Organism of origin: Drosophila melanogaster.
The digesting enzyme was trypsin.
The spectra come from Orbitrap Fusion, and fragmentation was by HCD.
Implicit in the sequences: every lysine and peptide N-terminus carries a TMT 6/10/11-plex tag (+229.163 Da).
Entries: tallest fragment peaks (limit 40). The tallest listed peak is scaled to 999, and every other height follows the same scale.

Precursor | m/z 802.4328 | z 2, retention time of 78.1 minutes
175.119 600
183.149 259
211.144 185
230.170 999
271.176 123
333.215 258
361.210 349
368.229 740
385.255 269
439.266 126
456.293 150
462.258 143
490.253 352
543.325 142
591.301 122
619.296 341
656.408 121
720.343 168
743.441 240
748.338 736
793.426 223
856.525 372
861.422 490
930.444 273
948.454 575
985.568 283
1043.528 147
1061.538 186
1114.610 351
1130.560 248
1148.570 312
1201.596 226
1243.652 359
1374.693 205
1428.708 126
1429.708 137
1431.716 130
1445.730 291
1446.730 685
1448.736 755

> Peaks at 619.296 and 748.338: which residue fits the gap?
The observed gap, 129.042, agrees with the residue mass of glutamate (E), 129.043.

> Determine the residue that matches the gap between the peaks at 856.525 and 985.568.
Here the gap is 129.043, a match for glutamate (E) with its residue mass of 129.043.

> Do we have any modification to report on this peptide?
No reportable modification.

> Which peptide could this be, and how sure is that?
MEEELSLSAPIR
Confidence: high, 99%

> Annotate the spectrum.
{"y1": 175.119, "y3": 385.255, "y4": 456.293, "y5": 543.325, "y6": 656.408, "y7": 743.441, "y8": 856.525, "y9": 985.568, "y10": 1114.610, "y11": 1243.652, "b1": 361.210, "b2": 490.253, "b3": 619.296, "b4": 748.338, "b5": 861.422, "b6": 948.454, "b7": 1061.538, "b8": 1148.570, "y2-NH3": 271.176, "y3-NH3": 368.229, "y4-NH3": 439.266, "b6-H2O": 930.444, "b7-H2O": 1043.528, "b8-H2O": 1130.560, "b9-H2O": 1201.596, "a1": 333.215, "a2": 462.258, "a3": 591.301, "a4": 720.343, "precursor-H2O++": 793.426, "int. PI-CO": 183.149, "int. PI": 211.144, "cleaved tag": 230.170}

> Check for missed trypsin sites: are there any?
No site was missed.

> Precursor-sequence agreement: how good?
The calculated m/z equals 802.4318; accordingly, the error equals +1.3 ppm.

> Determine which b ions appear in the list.
b1, b2, b3, b4, b5, b6, b7 and b8.

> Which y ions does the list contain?
y1, y3, y4, y5, y6, y7, y8, y9, y10 and y11.